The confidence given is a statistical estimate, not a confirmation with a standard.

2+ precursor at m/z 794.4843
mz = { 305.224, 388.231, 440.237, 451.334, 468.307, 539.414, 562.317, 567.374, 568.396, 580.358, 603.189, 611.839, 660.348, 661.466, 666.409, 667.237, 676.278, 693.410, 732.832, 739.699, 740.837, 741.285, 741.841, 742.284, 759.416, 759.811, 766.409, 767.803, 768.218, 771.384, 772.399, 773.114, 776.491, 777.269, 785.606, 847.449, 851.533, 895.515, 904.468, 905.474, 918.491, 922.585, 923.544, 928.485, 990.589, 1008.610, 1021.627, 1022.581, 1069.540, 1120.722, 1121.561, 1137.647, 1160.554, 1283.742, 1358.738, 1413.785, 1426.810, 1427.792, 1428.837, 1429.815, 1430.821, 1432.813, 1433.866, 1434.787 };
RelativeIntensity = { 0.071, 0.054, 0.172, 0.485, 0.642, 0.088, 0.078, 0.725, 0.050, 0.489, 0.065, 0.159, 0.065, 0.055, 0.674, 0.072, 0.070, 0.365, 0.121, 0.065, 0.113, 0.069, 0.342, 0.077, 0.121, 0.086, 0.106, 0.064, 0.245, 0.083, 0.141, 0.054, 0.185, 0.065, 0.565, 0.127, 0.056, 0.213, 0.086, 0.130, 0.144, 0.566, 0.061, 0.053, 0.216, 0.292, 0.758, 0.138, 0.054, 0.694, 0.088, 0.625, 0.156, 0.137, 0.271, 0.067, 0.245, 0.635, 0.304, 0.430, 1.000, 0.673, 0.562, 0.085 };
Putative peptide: (tmtpro)-YVVQTLEK(tmtpro)
ID confidence: 99%
Mods: a TMTpro tag on the N-terminus and a TMTpro tag on K8 | Mass error: +0.7 ppm | Intensity explained: 33% | Bonds covered: 6 of 7 | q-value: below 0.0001 | From protein: 4-hydroxy-3-methylbut-2-enyl diphosphate reductase (ispH, A0A291QFA2) | Organism: Streptomyces formicae | Neutral mass: 1586.954 Da | Residues the ladder does not order: Q4-T5
Ion assignments: 451.33: y1, 580.36: y2, 666.41: b3, 776.49: b4-H2O, 895.52: b5, 922.59: y5, 990.59: b6-H2O, 1008.61: b6, 1021.63: y6, 1120.72: y7, 1137.65: b7

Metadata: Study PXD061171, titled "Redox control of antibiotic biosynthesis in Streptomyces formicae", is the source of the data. Origin (species): Streptomyces formicae. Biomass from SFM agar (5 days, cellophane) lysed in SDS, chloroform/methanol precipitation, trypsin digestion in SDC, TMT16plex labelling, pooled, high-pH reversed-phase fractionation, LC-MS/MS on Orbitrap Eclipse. Conditions of this sample: material: whole-cell biomass; medium: SFM agar; time: 5 days growth. Protease: trypsin. Acquisition: CID on Orbitrap Eclipse.